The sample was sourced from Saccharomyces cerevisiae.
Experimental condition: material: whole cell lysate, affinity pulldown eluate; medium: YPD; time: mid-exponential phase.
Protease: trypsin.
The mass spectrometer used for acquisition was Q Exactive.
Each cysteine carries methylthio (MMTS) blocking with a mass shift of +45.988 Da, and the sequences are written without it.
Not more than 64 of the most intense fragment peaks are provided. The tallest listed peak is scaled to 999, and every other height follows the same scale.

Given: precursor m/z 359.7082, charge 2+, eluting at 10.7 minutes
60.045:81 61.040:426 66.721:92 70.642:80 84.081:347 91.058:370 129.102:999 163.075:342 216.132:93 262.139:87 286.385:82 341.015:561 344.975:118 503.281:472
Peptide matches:
#1 KSSPATK (uncertain)
Annotation: 60.045 is imm S; 84.081 is imm K-NH3; 129.102 is y1-H2O; 216.132 is b2; 503.281 is y5